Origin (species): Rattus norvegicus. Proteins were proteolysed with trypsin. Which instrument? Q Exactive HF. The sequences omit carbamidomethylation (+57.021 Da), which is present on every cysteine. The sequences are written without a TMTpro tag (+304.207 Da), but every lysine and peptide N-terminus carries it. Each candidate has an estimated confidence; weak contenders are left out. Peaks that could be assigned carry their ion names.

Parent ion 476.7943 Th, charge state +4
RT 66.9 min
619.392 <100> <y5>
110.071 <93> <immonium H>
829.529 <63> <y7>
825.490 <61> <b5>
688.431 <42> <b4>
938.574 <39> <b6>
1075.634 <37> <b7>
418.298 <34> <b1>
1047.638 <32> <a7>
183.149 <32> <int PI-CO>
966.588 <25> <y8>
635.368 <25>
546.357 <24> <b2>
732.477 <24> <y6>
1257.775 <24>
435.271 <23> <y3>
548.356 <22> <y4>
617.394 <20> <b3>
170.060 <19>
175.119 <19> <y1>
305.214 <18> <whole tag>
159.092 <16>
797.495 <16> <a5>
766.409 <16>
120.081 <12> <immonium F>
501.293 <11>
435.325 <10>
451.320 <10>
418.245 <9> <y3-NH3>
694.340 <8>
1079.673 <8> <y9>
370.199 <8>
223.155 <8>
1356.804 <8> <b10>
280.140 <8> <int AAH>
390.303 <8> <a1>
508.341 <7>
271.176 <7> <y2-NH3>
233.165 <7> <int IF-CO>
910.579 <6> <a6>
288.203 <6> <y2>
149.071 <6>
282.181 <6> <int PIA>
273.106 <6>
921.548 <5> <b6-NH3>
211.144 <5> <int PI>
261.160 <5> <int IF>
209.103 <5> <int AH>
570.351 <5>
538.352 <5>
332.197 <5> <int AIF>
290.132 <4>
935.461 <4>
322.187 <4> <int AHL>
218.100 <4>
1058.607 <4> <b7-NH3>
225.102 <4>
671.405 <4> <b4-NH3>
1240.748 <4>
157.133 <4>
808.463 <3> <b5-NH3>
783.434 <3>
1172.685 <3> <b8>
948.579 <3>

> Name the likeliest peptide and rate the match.
LQAAHLHPIAIFIR
Estimated confidence: confident

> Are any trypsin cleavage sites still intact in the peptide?
No, none.

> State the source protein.
Disks large homolog 4 (Dlg4, P31016), residues 638 to 651; number of other genes with the same peptide: 1.